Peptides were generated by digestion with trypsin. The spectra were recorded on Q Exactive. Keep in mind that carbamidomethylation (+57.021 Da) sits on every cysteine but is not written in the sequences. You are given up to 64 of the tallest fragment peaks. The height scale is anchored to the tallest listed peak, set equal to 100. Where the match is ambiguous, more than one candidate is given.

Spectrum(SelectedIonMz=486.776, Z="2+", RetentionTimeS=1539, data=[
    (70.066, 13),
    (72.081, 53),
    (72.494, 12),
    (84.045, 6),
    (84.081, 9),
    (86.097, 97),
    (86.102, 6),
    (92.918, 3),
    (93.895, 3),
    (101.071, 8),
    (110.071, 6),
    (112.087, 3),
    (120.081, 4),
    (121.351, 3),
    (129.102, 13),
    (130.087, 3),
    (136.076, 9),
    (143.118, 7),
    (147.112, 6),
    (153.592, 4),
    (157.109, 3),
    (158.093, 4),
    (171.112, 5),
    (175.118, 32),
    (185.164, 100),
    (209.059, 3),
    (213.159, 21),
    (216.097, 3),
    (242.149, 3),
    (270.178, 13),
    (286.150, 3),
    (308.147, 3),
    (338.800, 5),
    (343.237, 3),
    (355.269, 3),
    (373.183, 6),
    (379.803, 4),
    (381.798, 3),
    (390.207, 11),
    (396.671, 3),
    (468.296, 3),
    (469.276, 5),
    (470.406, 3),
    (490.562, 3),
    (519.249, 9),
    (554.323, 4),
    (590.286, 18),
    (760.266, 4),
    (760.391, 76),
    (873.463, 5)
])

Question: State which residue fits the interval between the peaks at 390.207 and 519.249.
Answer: Gap of 129.042 observed, consistent with residue mass 129.043 for glutamate (E).

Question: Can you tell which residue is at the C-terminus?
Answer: Arginine, R.

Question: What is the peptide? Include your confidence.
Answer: VIGLAESQR
Confidence: high, 99%
Other possibilities: none found

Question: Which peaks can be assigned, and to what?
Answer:
175.118	y1
390.207	y3
519.249	y4
590.286	y5
760.391	y7
213.159	b2
270.178	b3
157.109	y1-H2O
158.093	y1-NH3
286.150	y2-NH3
373.183	y3-NH3
185.164	a2
143.118	int(IG-CO)
171.112	int(IG)
216.097	int(SQ)
242.149	int(GLA)
72.081	imm V
84.045	imm E-H2O
86.097	imm L/I
101.071	imm Q
112.087	imm R-NH3

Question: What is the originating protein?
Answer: Putative Heavy metal efflux system, membrane fusion protein (NITMOv2_2615, A0A0K2GDK0), residues 195 to 203.

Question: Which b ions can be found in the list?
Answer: b2 and b3.

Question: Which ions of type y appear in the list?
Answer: y1, y3, y4, y5 and y7.

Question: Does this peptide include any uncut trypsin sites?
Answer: There are none.